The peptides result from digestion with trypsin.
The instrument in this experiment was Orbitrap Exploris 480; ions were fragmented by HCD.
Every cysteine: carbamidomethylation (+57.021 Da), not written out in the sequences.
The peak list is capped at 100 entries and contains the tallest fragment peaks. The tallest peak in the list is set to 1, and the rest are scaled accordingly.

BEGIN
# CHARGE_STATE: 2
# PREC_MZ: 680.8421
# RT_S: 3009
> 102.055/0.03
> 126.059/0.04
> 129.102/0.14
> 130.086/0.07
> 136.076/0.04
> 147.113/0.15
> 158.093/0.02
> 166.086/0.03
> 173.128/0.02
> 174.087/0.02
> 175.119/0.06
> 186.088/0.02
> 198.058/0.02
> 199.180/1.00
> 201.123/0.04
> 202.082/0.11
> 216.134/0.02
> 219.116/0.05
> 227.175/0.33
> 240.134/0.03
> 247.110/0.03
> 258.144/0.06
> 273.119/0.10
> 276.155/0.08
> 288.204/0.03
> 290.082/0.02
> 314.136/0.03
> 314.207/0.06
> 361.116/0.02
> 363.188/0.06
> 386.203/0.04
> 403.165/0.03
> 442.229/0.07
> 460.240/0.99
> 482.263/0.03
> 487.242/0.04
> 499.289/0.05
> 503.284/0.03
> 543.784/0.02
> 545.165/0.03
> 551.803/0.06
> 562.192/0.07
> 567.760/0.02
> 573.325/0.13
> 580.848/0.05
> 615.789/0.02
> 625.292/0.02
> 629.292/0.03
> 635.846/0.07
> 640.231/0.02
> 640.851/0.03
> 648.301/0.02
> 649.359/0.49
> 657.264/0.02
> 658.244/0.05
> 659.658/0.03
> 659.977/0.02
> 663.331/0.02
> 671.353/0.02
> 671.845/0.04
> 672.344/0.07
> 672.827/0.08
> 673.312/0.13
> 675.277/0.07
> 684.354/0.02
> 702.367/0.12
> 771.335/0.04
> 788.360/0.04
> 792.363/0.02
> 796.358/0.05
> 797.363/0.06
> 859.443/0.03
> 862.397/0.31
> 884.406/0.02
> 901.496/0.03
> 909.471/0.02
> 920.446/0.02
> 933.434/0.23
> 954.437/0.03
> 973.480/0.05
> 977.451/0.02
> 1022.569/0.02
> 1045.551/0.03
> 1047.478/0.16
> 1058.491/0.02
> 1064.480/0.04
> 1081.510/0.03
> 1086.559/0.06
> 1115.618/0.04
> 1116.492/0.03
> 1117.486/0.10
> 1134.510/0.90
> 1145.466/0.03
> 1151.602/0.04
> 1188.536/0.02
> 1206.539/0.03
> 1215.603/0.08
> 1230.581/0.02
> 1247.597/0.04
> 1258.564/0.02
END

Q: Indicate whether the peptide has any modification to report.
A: The answer is no.

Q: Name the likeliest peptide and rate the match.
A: LISNACEIPSEK, probability 0.99

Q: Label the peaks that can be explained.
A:
| m/z | ion |
|---|---|
| 147.113 | y1 |
| 276.155 | y2 |
| 363.188 | y3 |
| 460.240 | y4 |
| 573.325 | y5 |
| 702.367 | y6 |
| 862.397 | y7 |
| 933.434 | y8 |
| 1047.478 | y9 |
| 1134.510 | y10 |
| 567.760 | y10^2+ |
| 1247.597 | y11 |
| 227.175 | b2 |
| 314.207 | b3 |
| 499.289 | b5 |
| 788.360 | b7 |
| 129.102 | y1-18 |
| 130.086 | y1-17 |
| 258.144 | y2-18 |
| 442.229 | y4-18 |
| 684.354 | y6-18 |
| 1116.492 | y10-18 |
| 1117.486 | y10-17 |
| 615.789 | y11-17^2+ |
| 482.263 | b5-17 |
| 771.335 | b7-17 |
| 199.180 | a2 |
| 158.093 | int NA-28 |
| 173.128 | int IS-28 |
| 174.087 | int SN-28 |
| 186.088 | int NA |
| 201.123 | int IS |
| 202.082 | int SN |
| 273.119 | int SNA |
| 290.082 | int CE |
| 314.136 | int PSE |
| 361.116 | int ACE |
| 386.203 | int ISNA |
| 403.165 | int CEI |
| 102.055 | imm E |
Likely also present: M(+15.99)VVDRLENLEK [z=2] - b2 247.110, y4 503.284, b8 973.480, b9 1086.559, b10 1215.603